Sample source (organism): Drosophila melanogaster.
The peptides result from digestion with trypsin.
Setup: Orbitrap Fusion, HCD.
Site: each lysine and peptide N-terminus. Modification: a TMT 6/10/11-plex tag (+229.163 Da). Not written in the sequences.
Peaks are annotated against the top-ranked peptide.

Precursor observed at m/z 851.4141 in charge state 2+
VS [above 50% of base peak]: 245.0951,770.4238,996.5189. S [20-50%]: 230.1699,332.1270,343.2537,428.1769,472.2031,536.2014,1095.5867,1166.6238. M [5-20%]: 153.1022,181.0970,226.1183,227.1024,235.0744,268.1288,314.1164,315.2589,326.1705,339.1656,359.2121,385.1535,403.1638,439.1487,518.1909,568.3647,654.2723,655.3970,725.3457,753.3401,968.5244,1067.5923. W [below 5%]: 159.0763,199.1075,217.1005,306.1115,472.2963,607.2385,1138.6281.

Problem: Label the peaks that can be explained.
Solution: [(159.08, "int SA"), (199.11, "int PE-CO"), (217.10, "int PM[Oxidation]-CO"), (226.12, "int PQ"), (227.10, "int PE"), (230.17, "intact tag"), (235.07, "int M[Oxidation]S"), (245.10, "int PM[Oxidation]"), (306.11, "int M[Oxidation]SA"), (314.12, "int PM[Oxidation]S-H2O"), (315.26, "a1"), (326.17, "int PEV"), (332.13, "int PM[Oxidation]S"), (343.25, "b1"), (403.16, "int APM[Oxidation]S"), (428.18, "int PQSD"), (439.15, "y4"), (472.20, "y5-CH4SO"), (518.19, "y5-H2O"), (536.20, "y5"), (568.36, "b3"), (607.24, "y6"), (654.27, "int PQSDPE"), (655.40, "b4"), (770.42, "b5"), (968.52, "a7"), (996.52, "b7"), (1067.59, "a8"), (1095.59, "b8"), (1138.63, "a9"), (1166.62, "b9")]

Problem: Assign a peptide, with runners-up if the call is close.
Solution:
  LPQSDPEVAPM[Oxidation]SAD | high

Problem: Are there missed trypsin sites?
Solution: None.

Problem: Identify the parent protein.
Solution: Choline transporter-like 1 (Ctl1, Q9VZE7), residues 678 to 691.